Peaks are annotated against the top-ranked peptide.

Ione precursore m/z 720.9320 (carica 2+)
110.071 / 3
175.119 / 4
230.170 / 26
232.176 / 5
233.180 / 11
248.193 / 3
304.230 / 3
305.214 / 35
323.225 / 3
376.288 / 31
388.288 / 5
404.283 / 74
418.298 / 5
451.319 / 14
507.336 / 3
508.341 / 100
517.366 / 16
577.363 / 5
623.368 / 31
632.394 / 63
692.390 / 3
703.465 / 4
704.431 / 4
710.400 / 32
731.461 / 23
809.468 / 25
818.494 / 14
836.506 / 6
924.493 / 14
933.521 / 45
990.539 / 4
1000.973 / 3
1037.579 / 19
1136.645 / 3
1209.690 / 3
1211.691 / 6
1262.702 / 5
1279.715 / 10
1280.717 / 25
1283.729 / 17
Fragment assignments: y(1) = 451.319, y(2) = 508.341, y(3) = 623.368, y(4) = 710.400, y(5) = 809.468, y(6) = 924.493, y(7) = 1037.579, b(1) = 404.283, b(2) = 517.366, b(3) = 632.394, b(4) = 731.461, b(5) = 818.494, b(6) = 933.521, b(7) = 990.539, y(4)-H2O = 692.390, a(1) = 376.288, a(4) = 703.465, whole tag = 305.214
Leading candidate: [TMTpro]-VIDVSN[Deamidated]GK[TMTpro], near certain, 99%
Modified residues: a TMTpro tag on the N-terminus, deamidation on N6 and a TMTpro tag on K8; Chemical formula: C51[13C]14H111N11[15N]4O20; Theoretical neutral mass: 1439.8481 Da; Matched intensity: 77%; Cleavages seen: 7 of 7; Protein: Quinone oxidoreductase-like protein 1 (Cryzl1, Q921W4); Residues: 195-202; Protein's organism: Mus musculus

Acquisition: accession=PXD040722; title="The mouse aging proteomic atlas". The sample was obtained from Mus musculus. Tissue pulverised in liquid nitrogen; whole-tissue lysate in Laemmli buffer or low-soluble fraction after SDS/water washes; S-Trap trypsin digestion, TMT16plex labelling, high-pH RP fractionation; nano-LC C18 on Orbitrap Fusion Lumos, positive DDA. Experimental condition: strain: C57BL/6J; genotype: wild type; mixed in run: ages 6, 15, 24 and 30 months. The digesting enzyme was trypsin. The measurements were made on Orbitrap Fusion Lumos.